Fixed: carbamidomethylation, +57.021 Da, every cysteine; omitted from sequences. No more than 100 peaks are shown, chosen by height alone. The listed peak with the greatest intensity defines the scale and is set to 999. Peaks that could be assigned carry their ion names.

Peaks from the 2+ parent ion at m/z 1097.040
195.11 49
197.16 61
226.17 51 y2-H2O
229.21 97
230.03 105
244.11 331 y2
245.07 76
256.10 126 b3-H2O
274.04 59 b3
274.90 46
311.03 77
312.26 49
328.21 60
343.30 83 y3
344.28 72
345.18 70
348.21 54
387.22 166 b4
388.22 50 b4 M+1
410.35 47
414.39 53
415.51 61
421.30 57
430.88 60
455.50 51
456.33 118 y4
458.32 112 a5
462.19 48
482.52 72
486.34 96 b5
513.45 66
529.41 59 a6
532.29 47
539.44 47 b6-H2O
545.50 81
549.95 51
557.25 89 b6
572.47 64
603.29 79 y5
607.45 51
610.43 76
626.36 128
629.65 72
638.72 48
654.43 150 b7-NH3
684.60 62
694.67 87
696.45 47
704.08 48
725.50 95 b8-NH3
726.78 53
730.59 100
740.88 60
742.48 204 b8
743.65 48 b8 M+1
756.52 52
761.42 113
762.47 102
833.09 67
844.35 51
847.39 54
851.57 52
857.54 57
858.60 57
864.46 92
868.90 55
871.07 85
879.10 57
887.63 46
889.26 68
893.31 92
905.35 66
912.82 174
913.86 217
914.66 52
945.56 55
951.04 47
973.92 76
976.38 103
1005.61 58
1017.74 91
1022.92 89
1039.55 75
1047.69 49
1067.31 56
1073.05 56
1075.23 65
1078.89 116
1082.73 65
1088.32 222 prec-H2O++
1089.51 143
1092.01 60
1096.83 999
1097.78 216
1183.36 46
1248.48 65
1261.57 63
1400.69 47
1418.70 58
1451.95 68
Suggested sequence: ASDIVANAPETEDNYFLVPK (prob. 0.99)
Modified residues: none; Chemical formula: C98H149N23O34; Monoisotopic mass: 2192.0637 Da; Bond coverage: 9 of 19; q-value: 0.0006; Organism: Methylorubrum extorquens

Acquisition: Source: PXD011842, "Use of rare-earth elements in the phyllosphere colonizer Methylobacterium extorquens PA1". Organism(s): Methylorubrum extorquens PA1. Digestion enzyme: trypsin. Fragmentation was carried out by HCD, with Orbitrap Fusion as the instrument. Fragment tolerance: 0.5 m/z.